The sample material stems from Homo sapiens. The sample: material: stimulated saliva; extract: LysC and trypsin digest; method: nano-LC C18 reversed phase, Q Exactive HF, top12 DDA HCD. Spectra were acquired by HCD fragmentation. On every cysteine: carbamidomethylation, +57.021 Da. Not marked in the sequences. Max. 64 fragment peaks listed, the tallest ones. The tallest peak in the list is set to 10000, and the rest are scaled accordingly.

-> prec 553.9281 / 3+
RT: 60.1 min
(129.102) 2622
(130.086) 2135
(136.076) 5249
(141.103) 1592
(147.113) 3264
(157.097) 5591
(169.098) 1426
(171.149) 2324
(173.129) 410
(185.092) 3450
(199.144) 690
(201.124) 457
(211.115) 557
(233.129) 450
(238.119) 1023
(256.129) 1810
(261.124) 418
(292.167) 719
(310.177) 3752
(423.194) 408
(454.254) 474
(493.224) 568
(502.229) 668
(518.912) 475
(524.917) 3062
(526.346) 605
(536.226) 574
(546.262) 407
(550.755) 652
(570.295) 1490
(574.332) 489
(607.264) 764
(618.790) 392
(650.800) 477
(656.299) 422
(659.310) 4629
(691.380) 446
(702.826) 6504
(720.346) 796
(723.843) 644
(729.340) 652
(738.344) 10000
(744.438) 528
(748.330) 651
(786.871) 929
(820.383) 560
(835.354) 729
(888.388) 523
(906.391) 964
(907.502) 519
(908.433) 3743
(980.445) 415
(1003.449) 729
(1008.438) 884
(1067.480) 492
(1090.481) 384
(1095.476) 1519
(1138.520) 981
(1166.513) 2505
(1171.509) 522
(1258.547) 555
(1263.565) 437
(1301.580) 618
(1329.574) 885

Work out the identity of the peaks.
147.113 y1 +K, 310.177 y2 +Y, 570.295 y4 +PY, 820.383 y6 +YS, 546.262 y8^2 +RD, 659.310 y10^2 +PE, 702.826 y11^2 +S, 738.344 y12^2 +A, 786.871 y13^2 +P, 524.917 y13^3, 185.092 b2 +SP, 256.129 b3 +A, 1003.449 b9, 502.229 b9^2, 1090.481 b10 +S, 129.102 y1-H2O, 130.086 y1-NH3, 292.167 y2-H2O, 650.800 y10-NH3^2, 729.340 y12-H2O^2, 238.119 b3-H2O, 493.224 b9-H2O^2, 748.330 b13-H2O^2, 157.097 a2, 141.103 internal PA-CO, 169.098 internal PA, 233.129 internal PY-CO, 261.124 internal PY, 136.076 imm. Y

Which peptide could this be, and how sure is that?
SPASPERDYSPYYK 99%